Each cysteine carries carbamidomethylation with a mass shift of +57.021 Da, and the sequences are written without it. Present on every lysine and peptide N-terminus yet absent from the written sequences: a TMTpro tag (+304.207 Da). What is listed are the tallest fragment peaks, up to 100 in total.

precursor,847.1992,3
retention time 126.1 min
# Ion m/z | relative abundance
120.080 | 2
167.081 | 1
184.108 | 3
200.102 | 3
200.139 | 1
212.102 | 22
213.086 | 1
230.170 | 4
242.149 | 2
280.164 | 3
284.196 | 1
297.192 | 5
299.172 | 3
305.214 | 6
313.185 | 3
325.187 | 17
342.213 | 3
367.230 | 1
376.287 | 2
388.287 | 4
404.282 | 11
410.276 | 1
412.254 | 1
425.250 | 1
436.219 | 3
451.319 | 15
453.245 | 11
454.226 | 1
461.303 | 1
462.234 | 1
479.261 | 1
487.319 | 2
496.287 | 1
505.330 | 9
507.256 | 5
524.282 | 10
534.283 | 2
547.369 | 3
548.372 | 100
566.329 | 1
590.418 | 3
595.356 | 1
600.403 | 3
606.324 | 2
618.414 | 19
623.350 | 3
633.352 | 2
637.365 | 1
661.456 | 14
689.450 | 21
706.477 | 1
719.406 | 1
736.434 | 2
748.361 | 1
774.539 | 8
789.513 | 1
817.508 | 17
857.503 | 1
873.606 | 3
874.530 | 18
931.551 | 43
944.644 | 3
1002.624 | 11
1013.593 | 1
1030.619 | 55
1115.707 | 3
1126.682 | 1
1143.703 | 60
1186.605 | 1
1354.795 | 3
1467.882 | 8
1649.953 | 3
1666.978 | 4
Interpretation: VTIAQGGVLPNIQAVLLPK [confident, 99%]
Chemical formula: C105[13C]14H205N25[15N]4O30
Theoretical neutral mass: 2538.5758 Da
Precursor mass error: -0.0 ppm
Cleavages seen: 17 of 18
Measured neutral mass: 2538.576 Da
Order not fixed by the main ion series: P10-N11
Peak identities: 184.108 internal-PN-CO, 200.102 internal-AQ, 212.102 internal-PN, 242.149 internal-IQ, 284.196 internal-AVL, 299.172 internal-QAV, 305.214 cleaved tag, 313.185 internal-IAQ, 325.187 internal-LPN, 367.230 internal-GVLP, 376.287 a1, 404.282 b1, 412.254 internal-IQAV, 451.319 y1, 453.245 internal-PNIQ, 487.319 b2-H2O, 505.330 b2, 524.282 internal-PNIQA, 548.372 y2, 590.418 a3, 600.403 b3-H2O, 618.414 b3, 623.350 internal-PNIQAV, 661.456 y3, 689.450 b4, 774.539 y4, 789.513 a5, 817.508 b5, 857.503 b6-NH3, 873.606 y5, 874.530 b6, 931.551 b7, 944.644 y6, 1002.624 a8, 1013.593 b8-NH3, 1030.619 b8, 1115.707 a9, 1126.682 b9-NH3, 1143.703 b9, 1354.795 b11, 1467.882 b12, 1649.953 b14-NH3, 1666.978 b14

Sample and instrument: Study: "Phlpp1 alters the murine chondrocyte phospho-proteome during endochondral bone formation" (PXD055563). Biological source: Mus musculus. Conditions of this sample: material: chondrocytes; extract: total protein (unenriched); fraction: 01. enzyme=trypsin. Instrument of acquisition: Orbitrap Fusion Lumos.